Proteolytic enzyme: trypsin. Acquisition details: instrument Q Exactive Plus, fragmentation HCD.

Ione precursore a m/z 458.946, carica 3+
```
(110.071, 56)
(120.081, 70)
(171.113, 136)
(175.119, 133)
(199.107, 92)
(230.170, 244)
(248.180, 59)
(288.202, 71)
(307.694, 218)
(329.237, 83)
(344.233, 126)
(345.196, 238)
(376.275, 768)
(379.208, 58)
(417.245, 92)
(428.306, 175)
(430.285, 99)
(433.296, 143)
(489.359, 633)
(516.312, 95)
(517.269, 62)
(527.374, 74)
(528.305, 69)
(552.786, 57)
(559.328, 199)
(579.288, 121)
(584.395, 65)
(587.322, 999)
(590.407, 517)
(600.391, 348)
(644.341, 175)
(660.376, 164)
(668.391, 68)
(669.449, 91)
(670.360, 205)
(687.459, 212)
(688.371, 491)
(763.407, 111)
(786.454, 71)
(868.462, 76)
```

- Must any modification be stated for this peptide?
  Yes, as follows: a TMT 6/10/11-plex tag on the N-terminus and a TMT 6/10/11-plex tag on K8.

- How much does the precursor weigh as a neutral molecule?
  It comes to 1373.816 Da, via (m/z − 1.00728) × 3.

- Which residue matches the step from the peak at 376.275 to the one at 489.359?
  The residue mass of leucine or isoleucine (L/I) is 113.084, which matches the gap of 113.084.

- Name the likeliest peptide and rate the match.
  1. [TMT6plex]-DLETPTLK[TMT6plex], probability 99%

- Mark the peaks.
  y1	376.275
y2	489.359
y3	590.407
y4	687.459
y4^2+	344.233
b1	345.196
b3	587.322
b4	688.371
y4-H2O	669.449
b4-H2O	670.360
b6-H2O	868.462
a2	430.285
a3	559.328
a4	660.376
internal TP-CO	171.113
internal TP	199.107
cleaved tag	230.170

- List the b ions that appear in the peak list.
  b1, b3 and b4.

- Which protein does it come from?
  Uncharacterized protein (CTHT_0053670, G0SBI2, Chaetomium thermophilum), residues 28 to 35.